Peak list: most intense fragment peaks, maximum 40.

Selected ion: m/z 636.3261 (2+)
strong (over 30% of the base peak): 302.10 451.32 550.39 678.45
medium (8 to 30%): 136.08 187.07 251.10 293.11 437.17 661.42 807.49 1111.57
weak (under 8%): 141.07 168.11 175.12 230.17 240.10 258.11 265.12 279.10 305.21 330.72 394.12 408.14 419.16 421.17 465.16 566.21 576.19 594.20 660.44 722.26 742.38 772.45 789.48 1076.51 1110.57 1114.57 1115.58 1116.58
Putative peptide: ADDYEQVK(+304.21) (0.99)
Mods: a TMTpro tag on K8 | Theoretical neutral mass: 1270.6366 Da | Precursor error: +0.8 ppm | Bond coverage: 6 of 7 | Organism: Mus musculus | Measured neutral mass: 1270.638 Da | Order not fixed by the main ion series: A1-D2
Peak identities: 136.08 immonium Y, 187.07 b2, 240.10 int(EQ-18), 251.10 int(DY-28), 258.11 int(EQ), 265.12 int(YE-28), 279.10 int(DY), 293.11 int(YE), 302.10 b3, 305.21 intact tag, 394.12 int(DDY), 408.14 int(DYE), 421.17 int(YEQ), 437.17 a4, 451.32 y1, 465.16 b4, 550.39 y2, 566.21 a5, 576.19 b5-18, 594.20 b5, 660.44 y3-18, 661.42 y3-17, 678.45 y3, 722.26 b6, 789.48 y4-18, 807.49 y4

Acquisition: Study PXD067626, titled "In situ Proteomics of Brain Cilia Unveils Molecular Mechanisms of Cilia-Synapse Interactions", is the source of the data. Organism of origin: Mus musculus. Conditions of this sample: extract: streptavidin-enriched biotinylated proteins; fraction: fraction 1. Protease: trypsin. Fragmentation technique: HCD.